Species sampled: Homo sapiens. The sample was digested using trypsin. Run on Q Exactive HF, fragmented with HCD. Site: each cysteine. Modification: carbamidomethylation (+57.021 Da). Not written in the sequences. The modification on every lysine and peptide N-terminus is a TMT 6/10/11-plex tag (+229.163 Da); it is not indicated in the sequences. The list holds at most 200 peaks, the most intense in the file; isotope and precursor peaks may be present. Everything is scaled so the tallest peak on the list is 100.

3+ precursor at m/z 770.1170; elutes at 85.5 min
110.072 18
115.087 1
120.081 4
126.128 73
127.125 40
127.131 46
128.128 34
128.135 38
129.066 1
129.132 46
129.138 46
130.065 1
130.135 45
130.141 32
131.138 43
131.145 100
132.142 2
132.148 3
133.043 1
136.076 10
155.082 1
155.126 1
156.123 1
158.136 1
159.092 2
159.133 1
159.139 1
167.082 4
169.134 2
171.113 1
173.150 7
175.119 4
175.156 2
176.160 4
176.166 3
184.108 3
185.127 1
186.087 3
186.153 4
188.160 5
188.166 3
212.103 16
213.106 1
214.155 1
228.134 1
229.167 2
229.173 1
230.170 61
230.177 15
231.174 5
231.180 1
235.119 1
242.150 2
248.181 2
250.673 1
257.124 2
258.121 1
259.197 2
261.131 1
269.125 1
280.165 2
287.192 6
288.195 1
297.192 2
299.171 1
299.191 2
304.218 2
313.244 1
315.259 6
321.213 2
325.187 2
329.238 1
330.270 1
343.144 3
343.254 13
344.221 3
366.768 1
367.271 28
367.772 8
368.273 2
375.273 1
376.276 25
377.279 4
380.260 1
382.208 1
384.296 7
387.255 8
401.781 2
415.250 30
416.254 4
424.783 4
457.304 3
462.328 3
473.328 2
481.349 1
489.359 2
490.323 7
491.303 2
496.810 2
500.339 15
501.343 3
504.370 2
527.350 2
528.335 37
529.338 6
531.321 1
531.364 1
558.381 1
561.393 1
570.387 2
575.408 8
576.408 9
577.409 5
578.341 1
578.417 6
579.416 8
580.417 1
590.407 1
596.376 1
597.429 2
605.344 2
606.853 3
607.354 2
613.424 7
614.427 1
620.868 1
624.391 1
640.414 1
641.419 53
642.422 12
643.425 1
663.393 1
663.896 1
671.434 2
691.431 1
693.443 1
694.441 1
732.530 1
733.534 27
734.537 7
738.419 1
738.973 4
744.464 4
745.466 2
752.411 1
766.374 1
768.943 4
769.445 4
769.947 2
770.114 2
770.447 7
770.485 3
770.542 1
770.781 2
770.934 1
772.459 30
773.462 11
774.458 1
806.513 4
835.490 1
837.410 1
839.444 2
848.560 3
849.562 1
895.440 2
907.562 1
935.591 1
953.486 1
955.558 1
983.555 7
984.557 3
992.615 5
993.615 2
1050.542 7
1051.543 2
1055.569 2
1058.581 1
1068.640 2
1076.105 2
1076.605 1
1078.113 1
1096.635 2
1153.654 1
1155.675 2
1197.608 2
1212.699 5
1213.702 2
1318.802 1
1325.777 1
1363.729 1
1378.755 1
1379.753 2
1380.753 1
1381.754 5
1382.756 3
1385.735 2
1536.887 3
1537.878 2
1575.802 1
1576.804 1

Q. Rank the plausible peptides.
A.
#1 GQILMPNIGYGSN[Deamidated]KK	very high, 99%

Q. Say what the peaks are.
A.
126.128,reporter
127.125,reporter
127.131,reporter
128.128,reporter
128.135,reporter
129.132,reporter
129.138,reporter
130.135,reporter
130.141,reporter
131.138,reporter
131.145,reporter
132.142,reporter M+1
132.148,reporter M+1
136.076,imm(Y)
171.113,int IG
184.108,int PN-CO
212.103,int PN
213.106,int PN M+1
214.155,int QI-CO
228.134,int NI
230.170,intact tag
231.174,intact tag M+1
242.150,int QI
259.197,a1
287.192,b1
288.195,b1 M+1
325.187,int PNI
343.144,int MPN
367.271,y2²⁺
367.772,y2²⁺ M+1
368.273,y2²⁺ M+2
376.276,y1
377.279,y1 M+1
382.208,int PNIG
387.255,a2
415.250,b2
416.254,b2 M+1
424.783,y3²⁺
496.810,y5²⁺
500.339,a3
501.343,a3 M+1
528.335,b3
529.338,b3 M+1
578.341,y6²⁺
606.853,y7²⁺
607.354,y7²⁺ M+1
613.424,a4
614.427,a4 M+1
624.391,b4-NH3
641.419,b4
642.422,b4 M+1
643.425,b4 M+2
663.393,y8²⁺
663.896,y8²⁺ M+1
733.534,y2
734.537,y2 M+1
744.464,a5
745.466,a5 M+1
770.114,parent³⁺
772.459,b5
773.462,b5 M+1
774.458,b5 M+2
848.560,y3
849.562,y3 M+1
935.591,y4
955.558,a7
983.555,b7
984.557,b7 M+1
992.615,y5
993.615,y5 M+1
1068.640,a8
1096.635,b8
1153.654,b9
1155.675,y6
1212.699,y7
1213.702,y7 M+1
1325.777,y8
1536.887,y10
1537.878,y10 M+1
1575.802,b13
1576.804,b13 M+1